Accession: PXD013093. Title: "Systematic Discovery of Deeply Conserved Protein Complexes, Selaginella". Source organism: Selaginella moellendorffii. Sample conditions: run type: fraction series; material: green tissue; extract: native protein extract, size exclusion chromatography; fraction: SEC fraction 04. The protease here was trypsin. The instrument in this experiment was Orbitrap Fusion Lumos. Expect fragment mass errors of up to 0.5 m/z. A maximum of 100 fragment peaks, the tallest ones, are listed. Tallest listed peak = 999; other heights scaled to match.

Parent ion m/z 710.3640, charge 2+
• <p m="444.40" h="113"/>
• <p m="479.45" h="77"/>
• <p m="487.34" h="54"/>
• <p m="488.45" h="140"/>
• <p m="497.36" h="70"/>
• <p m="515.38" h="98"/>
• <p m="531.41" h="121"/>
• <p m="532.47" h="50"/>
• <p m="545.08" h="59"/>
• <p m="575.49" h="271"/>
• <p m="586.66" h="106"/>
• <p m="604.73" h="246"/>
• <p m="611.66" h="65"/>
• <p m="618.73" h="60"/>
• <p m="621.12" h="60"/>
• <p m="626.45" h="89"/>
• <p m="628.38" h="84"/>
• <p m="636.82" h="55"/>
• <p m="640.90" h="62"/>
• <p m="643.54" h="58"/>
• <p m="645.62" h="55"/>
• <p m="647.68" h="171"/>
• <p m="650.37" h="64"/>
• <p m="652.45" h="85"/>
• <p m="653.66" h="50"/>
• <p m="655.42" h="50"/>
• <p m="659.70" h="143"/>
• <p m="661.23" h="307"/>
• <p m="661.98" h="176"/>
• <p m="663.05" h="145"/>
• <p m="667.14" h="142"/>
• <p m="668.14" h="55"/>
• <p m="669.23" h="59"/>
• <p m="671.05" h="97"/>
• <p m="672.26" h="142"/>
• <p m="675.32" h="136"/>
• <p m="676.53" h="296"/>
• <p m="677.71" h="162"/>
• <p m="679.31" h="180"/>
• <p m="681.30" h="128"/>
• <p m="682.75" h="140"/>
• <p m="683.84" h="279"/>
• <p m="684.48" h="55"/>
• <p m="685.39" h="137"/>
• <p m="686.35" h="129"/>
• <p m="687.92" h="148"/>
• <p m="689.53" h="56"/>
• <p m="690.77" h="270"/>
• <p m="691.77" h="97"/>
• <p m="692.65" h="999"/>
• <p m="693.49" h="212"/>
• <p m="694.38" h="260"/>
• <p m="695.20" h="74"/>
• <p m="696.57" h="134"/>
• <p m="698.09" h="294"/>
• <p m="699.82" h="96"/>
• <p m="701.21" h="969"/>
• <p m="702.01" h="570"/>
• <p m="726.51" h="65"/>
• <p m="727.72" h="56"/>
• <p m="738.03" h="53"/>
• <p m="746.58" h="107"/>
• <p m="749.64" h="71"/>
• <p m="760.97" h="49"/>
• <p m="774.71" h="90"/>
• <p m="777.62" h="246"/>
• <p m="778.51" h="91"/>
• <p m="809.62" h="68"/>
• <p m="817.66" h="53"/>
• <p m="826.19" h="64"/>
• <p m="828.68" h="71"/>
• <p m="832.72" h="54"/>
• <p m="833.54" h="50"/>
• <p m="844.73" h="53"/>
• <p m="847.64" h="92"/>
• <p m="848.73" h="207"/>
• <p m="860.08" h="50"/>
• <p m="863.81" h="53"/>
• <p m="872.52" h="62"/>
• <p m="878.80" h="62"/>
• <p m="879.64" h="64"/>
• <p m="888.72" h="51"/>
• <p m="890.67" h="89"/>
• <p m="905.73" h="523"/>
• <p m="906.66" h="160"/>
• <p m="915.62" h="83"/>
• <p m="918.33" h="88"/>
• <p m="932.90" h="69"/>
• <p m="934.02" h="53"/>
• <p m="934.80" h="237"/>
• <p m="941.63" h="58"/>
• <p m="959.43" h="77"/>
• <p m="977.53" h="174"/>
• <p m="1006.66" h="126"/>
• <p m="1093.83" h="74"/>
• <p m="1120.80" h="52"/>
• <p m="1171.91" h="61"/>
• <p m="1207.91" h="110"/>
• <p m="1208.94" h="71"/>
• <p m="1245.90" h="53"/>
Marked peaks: 701.21 -> parent-H2O²⁺; 905.73 -> y10; 661.23 -> y14²⁺; 676.53 -> y7; 575.49 -> y6; 777.62 -> y8; 604.73 -> y13²⁺; 848.73 -> y9; 677.71 -> y7+i; 906.66 -> y10+i; 488.45 -> y5; 1006.66 -> y11; 1207.91 -> y13; 515.38 -> b5; 778.51 -> y8+i; 915.62 -> b10-NH3; 828.68 -> b9-NH3; 1208.94 -> y13+i; 726.51 -> b8-H2O; 643.54 -> b7; 817.66 -> a9; 1245.90 -> b14
Interpretation: VLNSTGATTSAANGR
How sure: 99%
Formula: C56H98N20O23 | Calculated mass: 1418.7114 Da | Precursor error: +1.5 ppm | Intensity explained: 33% | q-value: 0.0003 | Observed mass: 1418.713 Da | Order taken from the database: N3-S4, A11-G14